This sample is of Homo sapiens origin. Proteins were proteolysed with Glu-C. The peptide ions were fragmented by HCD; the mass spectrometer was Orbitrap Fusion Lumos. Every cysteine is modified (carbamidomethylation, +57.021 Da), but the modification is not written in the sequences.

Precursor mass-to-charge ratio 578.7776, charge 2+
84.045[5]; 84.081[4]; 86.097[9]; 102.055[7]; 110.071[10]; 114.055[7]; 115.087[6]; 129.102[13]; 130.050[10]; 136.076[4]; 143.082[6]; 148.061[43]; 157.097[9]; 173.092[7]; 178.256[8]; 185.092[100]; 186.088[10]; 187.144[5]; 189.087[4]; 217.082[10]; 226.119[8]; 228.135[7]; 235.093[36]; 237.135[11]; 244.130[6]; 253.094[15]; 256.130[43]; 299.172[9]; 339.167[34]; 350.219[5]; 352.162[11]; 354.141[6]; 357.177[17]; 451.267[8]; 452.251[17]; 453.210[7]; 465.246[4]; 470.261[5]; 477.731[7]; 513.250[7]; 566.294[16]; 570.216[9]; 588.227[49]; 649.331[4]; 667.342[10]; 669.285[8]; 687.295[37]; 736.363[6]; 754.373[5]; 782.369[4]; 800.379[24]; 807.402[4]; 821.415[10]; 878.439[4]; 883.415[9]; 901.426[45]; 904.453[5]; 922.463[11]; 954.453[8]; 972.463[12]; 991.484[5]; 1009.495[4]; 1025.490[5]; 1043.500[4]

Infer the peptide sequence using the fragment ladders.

The neutral mass calculated from the precursor m/z 578.7776 and charge 2+ is 1155.541 Da.

y-ion series, C-terminus onward, starting at 19.018 (water plus a proton):
y1 148.061: +129.043 = E
y2 235.093: +87.032 = S
y 588.227: +353.134 = a gap, left open
y 687.295: +99.068 = V
y 800.379: +113.084 = L/I
y 901.426: +101.047 = T
y 972.463: +71.037 = A
y 1043.500: +71.037 = A
What is left from the last y ion to MH+: 113.05 = A with the terminal +42.01

We read the b series from the N-terminus, starting from a proton (1.007):
b1 114.055: +113.048 = A with the terminal +42.01
b2 185.092: +71.037 = A
b3 256.130: +71.038 = A
b4 357.177: +101.047 = T
b5 470.261: +113.084 = L/I
b 821.415: +351.154 = a gap, left open
b 922.463: +101.048 = T
b 1009.495: +87.032 = S
Last b ion to MH+ minus water: 129.04 = E

b 821.415 plus y 588.227 differs from the neutral mass plus two protons by 252.09 = a gap that fits D + H (order open)

Together the steps give (ac)-AAATLV<252.09>TSE, with each open stretch written as its mass. L = Leu or Ile.

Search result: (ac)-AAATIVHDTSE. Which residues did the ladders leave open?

The gap of 252.09 is HD, calculated 252.086.
Whole peptide: calculated 1155.541 Da, measured 1155.541.

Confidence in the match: very strong, 99%
Fragment annotation:
ion	m/z
immonium E-H2O	84.045
immonium L/I	86.097
immonium E	102.055
immonium H	110.071
b1	114.055
internal-AA-CO	115.087
y1-H2O	130.050
internal-AA	143.082
y1	148.061
a2	157.097
internal-AT	173.092
b2	185.092
internal-TS	189.087
y2-H2O	217.082
internal-AAT-H2O	226.119
a3	228.135
y2	235.093
internal-VH	237.135
internal-AAT	244.130
internal-HD	253.094
b3	256.130
b4-H2O	339.167
internal-IVH	350.219
internal-VHD	352.162
internal-HDT	354.141
b4	357.177
internal-TIVH	451.267
b5-H2O	452.251
internal-VHDT	453.210
internal-IVHD	465.246
b5	470.261
y9-H2O²⁺	477.731
y10-H2O²⁺	513.250
y5-H2O	570.216
y5	588.227
y6-H2O	669.285
y6	687.295
y7-H2O	782.369
y7	800.379
b8	821.415
y8-H2O	883.415
y8	901.426
b9-H2O	904.453
b9	922.463
y9-H2O	954.453
y9	972.463
b10-H2O	991.484
b10	1009.495
y10-H2O	1025.490
y10	1043.500